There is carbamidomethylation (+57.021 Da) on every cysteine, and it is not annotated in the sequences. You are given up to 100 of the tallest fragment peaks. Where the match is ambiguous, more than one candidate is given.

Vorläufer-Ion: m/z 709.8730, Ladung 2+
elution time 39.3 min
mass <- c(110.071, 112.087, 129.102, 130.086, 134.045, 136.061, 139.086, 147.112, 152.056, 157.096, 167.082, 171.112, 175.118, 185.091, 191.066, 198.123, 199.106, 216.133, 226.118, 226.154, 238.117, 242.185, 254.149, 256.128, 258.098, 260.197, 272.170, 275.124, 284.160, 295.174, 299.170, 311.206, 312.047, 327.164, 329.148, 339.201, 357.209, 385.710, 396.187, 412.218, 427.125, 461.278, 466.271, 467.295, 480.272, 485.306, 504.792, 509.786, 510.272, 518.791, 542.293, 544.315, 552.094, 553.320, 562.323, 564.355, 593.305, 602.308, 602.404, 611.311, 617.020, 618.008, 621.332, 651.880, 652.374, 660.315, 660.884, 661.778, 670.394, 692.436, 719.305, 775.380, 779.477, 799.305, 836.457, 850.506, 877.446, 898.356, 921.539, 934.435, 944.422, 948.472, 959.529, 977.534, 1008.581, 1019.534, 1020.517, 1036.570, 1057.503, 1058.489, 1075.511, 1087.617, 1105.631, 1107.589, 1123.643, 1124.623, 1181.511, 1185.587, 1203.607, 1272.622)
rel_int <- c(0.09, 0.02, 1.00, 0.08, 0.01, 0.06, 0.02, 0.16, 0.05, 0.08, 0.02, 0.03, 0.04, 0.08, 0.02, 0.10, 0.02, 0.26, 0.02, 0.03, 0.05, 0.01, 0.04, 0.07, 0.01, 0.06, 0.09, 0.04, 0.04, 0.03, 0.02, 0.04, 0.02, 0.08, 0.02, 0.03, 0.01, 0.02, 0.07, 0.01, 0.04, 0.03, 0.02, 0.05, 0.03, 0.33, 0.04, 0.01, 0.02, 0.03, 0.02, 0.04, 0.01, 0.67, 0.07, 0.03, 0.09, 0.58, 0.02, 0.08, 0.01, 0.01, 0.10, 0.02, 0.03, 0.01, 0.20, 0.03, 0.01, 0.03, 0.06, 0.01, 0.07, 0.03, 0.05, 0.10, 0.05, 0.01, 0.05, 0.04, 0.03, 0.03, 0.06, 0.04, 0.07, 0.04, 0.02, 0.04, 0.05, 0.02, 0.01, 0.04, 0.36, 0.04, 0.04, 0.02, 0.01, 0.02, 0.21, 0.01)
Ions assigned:
129.102  y1-H2O+
553.320  y12-H3PO4++
602.308  y12++
1105.631  y12-H3PO4+
485.306  y5+
216.133  b2+
1203.607  y12+
660.884  prec-H3PO4++
147.112  y1+
198.123  b2-H2O+
850.506  y9-H3PO4+
593.305  y12-H2O++
185.091  int PS
611.311  b7-H3PO4+
130.086  y1-NH3+
327.164  int PSAA
157.096  int PS-CO
256.128  int PSA
1008.581  y11-H3PO4+
779.477  y8-H3PO4+
260.197  y2+
836.457  b9-H3PO4+
921.539  y10-H3PO4+
877.446  y8+
238.117  int PSA-H2O
934.435  b9+
1019.534  y10+
504.792  y11-H3PO4++
339.201  int PGAL
461.278  y10-H3PO4++
226.154  int KP
295.174  b3-H2O+
510.272  y10++
199.106  b2-NH3+
226.118  int PGA
1185.587  y12-H2O+
167.082  int PS-H2O
542.293  b6+
1272.622  b13+
242.185  y2-H2O+
Peptide call: SKPSAAS[Phospho]PKPGALK
ID confidence: very strong
Modifications: phosphorylation on S7 | Chemical formula: C59H104N17O21P | Precursor mass error: -1.1 ppm | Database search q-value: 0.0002 | Residues the ladder does not order: S1-K2, P3-S4, S7-K9, P10-A12

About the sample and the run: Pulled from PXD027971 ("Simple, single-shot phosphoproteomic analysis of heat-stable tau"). Species in the dataset: Macaca mulatta and Rattus norvegicus. Digestion: trypsin. The experiment used Q Exactive as its mass spectrometer.